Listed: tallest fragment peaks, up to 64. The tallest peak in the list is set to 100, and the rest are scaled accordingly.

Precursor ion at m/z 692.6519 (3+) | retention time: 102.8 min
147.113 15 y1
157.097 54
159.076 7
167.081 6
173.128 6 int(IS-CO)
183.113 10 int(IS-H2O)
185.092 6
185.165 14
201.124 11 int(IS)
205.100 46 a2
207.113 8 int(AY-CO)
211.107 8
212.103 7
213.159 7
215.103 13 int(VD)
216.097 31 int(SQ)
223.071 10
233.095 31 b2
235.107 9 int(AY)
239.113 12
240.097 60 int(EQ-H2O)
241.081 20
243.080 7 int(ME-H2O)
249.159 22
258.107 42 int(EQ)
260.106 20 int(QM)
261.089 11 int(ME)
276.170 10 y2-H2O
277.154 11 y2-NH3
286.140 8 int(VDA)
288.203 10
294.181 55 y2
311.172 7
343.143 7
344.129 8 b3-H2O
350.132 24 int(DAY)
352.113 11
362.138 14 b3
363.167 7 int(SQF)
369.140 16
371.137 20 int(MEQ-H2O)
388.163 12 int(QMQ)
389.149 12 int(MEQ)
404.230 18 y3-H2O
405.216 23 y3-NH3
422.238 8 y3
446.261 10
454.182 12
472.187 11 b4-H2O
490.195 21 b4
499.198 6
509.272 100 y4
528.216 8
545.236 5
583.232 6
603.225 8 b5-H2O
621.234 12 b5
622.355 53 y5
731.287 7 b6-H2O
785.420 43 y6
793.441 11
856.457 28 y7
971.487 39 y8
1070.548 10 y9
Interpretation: TMEQMQQEVDAYISQFK 99%
Modifications: none; Error: -0.1 ppm; Explained intensity: 76%; Bond coverage: 13 of 16; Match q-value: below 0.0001; Protein: NTP pyrophosphohydrolase MazG-like domain-containing protein (BG04_3677, A0A0B6AKN4); Residues: 5-21; Protein's organism: Priestia megaterium; Measured neutral mass: 2074.934 Da

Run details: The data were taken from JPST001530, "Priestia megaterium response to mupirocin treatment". The analysed material came from Priestia megaterium NBRC 15308 = ATCC 14581. Conditions of this sample: strain: NBRC 15308 (ATCC 14581). Digestion was done with trypsin. The mass spectrometer used for acquisition was Q Exactive.